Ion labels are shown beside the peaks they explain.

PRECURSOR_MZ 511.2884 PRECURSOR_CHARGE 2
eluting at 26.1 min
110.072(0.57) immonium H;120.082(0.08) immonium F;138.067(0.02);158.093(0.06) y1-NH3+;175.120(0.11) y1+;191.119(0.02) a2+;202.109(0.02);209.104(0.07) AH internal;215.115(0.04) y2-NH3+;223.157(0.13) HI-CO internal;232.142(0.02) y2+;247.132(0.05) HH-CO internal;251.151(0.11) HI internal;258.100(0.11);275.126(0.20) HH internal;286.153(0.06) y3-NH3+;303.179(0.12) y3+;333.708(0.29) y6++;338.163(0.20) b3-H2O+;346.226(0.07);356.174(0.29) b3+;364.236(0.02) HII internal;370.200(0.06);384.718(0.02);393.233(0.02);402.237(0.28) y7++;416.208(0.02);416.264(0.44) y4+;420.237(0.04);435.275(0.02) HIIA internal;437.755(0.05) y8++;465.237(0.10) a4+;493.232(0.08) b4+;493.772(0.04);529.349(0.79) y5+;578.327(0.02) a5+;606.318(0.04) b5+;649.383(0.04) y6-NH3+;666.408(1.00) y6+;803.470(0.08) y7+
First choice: FAHHIIAGR (confidence 99%)
Elemental formula: C47H72N16O10
Intensity explained: 93%
Bond coverage: 8 of 8
Protein match: Alpha-1,3-mannosyl-glycoprotein 4-beta-N-acetylglucosaminyltransferase C (MGAT4C, Q9UBM8)
Location: 160-168
Measured neutral mass: 1020.562 Da
Order taken from the database: none

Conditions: Organism(s): Homo sapiens. The enzyme used for digestion was trypsin. Precursor fragmentation: HCD.